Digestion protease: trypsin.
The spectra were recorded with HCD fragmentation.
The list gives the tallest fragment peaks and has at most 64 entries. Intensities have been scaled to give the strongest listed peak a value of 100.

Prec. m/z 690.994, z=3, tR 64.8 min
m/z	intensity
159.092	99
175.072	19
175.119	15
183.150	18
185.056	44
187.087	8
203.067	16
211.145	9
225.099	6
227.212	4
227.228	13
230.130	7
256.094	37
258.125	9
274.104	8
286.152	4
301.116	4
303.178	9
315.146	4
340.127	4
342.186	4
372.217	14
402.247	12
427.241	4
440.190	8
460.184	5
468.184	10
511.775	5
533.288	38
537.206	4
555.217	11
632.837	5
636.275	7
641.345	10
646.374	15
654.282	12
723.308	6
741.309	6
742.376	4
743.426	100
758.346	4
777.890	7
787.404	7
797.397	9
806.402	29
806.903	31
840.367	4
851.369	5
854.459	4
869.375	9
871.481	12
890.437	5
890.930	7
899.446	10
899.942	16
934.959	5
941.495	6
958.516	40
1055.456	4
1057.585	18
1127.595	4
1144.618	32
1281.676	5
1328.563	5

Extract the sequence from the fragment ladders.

In neutral form, the 3+ precursor at m/z 690.994 has a mass of 2069.960 Da.

Reading the y ions from the C-terminus, with water plus a proton (19.018) as the start:
y1 175.119: +156.101 = R
y2 303.178: +128.059 = Q
y3 402.247: +99.069 = V
y4 533.288: +131.041 = M
y5 646.374: +113.086 = L/I
y6 743.426: +97.052 = P
y7 871.481: +128.055 = Q
y8 958.516: +87.035 = S
y9 1057.585: +99.069 = V
y10 1144.618: +87.033 = S
y11 1281.676: +137.058 = H
Remaining mass between the last y ion and MH+: 789.29 = a gap, not read here

From the N-terminus, the b series, with one proton (1.007) as its origin:
b2 203.067: +202.060 = a gap that may be A + M, or C + V, or D + S (this step gives no order)
b3 274.104: +71.037 = A
b4 460.184: +186.080 = W
b? 1328.563: +868.379 = a gap, not read here

Given the precursor mass, the b ion at 460.184 and the y ion at 1281.676 break bonds that are 330.11 apart: a gap, not read here

So far the sequence reads <gap 202.060>AW<gap 330.11>HSVSQPLMVQR, with masses in place of the unread parts. I and L are not distinguished.

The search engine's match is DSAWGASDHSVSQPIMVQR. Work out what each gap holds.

202.060 = DS (calculated 202.059)
330.11 = GASD (calculated 330.118)
Peptide mass: 2069.959 Da (calculated).

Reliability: firm, 99%
Annotated peaks:
y6	743.426
immonium W	159.092
b2-H2O	185.056
y8	958.516
y4	533.288
b3-H2O	256.094
y10	1144.618
y15(2+) M+1	806.903
y15(2+)	806.402
a2	175.072
y9	1057.585
internal PI-CO	183.150
y16(2+) M+1	899.942
b2	203.067
y5	646.374
y1	175.119
y6(2+)	372.217
y3	402.247
y7	871.481
y16(2+)	899.446
y11(2+)	641.345
y15-H2O(2+)	797.397
y2	303.178
internal AW	258.125
internal PI	211.145
b3	274.104
internal AW-CO	230.130
y16-NH3(2+)	890.930
y14(2+)	777.890
internal HS	225.099
y8-NH3	941.495
b4	460.184
y17(2+)	934.959
y16-H2O(2+)	890.437
b13	1328.563
y11	1281.676
y2-NH3	286.152
internal SDH	340.127
y10-NH3	1127.595
internal AWG	315.146
y7-NH3	854.459
y13(2+)	742.376
internal PIM	342.186